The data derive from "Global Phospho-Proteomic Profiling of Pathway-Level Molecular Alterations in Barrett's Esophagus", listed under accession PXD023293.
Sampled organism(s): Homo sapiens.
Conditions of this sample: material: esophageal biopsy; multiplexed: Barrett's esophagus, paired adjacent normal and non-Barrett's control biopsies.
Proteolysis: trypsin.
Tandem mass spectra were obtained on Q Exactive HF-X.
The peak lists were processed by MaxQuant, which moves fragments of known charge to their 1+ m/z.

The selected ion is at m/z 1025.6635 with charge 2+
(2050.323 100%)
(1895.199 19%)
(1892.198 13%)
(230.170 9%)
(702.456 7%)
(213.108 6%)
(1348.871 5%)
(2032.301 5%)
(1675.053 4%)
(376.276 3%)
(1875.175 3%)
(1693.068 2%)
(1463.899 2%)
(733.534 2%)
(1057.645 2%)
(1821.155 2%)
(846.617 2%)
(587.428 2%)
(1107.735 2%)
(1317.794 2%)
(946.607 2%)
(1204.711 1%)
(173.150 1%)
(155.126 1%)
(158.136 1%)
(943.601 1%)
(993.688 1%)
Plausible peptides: {"(+229.16)-K(+229.16)DLQNFLK(+229.16)K(+229.16)": "confident"}
Mods: a TMT 6/10/11-plex tag on the N-terminus, a TMT 6/10/11-plex tag on K1, a TMT 6/10/11-plex tag on K8 and a TMT 6/10/11-plex tag on K9 | Calculated monoisotopic mass: 2049.3122 Da | Precursor mass error: +0.1 ppm | Backbone bonds with an ion: 7 of 8 | Taxon: Homo sapiens | Residues whose order the peaks leave open: L3-Q4
Ions assigned:
230.17,intact tag
376.28,y1
587.43,b1
702.46,b2
733.53,y2
846.62,y3
943.60,b4
993.69,y4
1057.65,b5
1107.74,y5
1204.71,b6
1317.79,b7
1348.87,y7
1463.90,y8
1675.05,b8
2050.32,p